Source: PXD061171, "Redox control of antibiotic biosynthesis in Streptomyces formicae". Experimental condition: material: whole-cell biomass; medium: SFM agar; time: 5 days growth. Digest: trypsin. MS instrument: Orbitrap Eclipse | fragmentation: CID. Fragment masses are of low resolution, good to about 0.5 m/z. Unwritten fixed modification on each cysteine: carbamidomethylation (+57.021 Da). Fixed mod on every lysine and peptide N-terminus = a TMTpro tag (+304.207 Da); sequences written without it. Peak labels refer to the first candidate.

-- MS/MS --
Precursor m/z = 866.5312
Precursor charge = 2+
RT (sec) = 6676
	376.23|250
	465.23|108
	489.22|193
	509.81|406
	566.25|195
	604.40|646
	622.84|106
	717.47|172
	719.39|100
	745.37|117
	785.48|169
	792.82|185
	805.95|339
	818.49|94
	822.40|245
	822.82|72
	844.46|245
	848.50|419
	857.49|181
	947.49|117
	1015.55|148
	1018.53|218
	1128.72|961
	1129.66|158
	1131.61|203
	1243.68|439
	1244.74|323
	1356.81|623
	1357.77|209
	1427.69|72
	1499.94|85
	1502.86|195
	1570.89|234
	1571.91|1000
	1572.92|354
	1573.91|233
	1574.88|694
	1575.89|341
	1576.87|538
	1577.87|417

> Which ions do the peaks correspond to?
1128.72 [y10], 604.40 [b3], 1356.81 [y12], 1243.68 [y11], 376.23 [b1], 1018.53 [b7], 1131.61 [b8], 489.22 [b2], 857.49 [p-H2O 2+], 717.47 [b4], 785.48 [y7], 1129.66 [y10 iso1], 1015.55 [y9], 947.49 [b6], 622.84 [y11 2+], 818.49 [b5]

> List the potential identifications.
AIDLTEALLLLSR
Match probability: 99%

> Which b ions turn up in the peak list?
b1, b2, b3, b4, b5, b6, b7 and b8.

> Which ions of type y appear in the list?
y7, y9, y10, y11 and y12.

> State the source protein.
histidine kinase (J4032_05755, A0ABY3WHD9), residues 195 to 207; the same sequence is also encoded elsewhere (other genes: 1).